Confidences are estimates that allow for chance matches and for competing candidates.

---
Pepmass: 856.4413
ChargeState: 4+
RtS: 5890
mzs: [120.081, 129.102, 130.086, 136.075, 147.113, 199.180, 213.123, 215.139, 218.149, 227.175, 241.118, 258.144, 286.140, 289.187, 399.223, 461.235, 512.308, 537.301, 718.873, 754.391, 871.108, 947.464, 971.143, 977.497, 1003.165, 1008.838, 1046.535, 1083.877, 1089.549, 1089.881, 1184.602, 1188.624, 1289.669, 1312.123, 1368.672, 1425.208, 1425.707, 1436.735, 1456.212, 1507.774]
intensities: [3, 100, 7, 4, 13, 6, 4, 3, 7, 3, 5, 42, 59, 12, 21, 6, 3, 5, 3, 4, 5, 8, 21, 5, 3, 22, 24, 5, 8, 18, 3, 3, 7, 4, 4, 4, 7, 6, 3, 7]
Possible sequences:
1. [+57.0215]-VEIIANDQGNRTTPSYVAFTDTERLIGDAAK	80%
2. VE[+57.0215]IIANDQGNRTTPSYVAFTDTERLIGDAAK	10%
Positional isomers that this scan does not fully resolve.
Precursor neutral mass: 3421.736 Da
Annotation, assuming the first: imm F 120.081; a1 129.102; y1-NH3 130.086; imm Y 136.075; y1 147.113; II-CO internal 199.180; y2 218.149; II internal 227.175; a2 258.144; b2 286.140; y3 289.187; b3 399.223; y5 461.235; b4 512.308; y10^2 537.301; y13^2 718.873; y14^2 754.391; y24^3 871.108; y26^3 947.464; y27^3 971.143; y18^2 977.497; y28^3 1008.838; y29^3 1046.535; y30^3 1089.549; y30^3 iso1 1089.881; y11 1188.624; y12 1289.669; b25^2 1425.208; b25^2 iso1 1425.707; y13 1436.735; y27^2 1456.212; y14 1507.774

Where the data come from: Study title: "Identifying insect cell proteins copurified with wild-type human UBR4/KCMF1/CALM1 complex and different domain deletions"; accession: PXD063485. The sample was sourced from Trichoplusia ni. Human UBR4/KCMF1/CALM1 E4 ubiquitin ligase complexes (wild type and deletions of the KCMF1 ZZ-DZB domain, the UBR4 BS2 domain or the UBR4 UBL domain) were purified from insect cells. LC-MS identified insect proteins that copurify with the complexes, looking for proteins lost on domain deletion. Digests with three proteases were used to map the native N-termini of the copurified proteins. Each run is a combined search result covering several complex variants. The protein sample was treated with trypsin for digestion. The measurements used Orbitrap Exploris 480 as the mass spectrometer and HCD for fragmentation.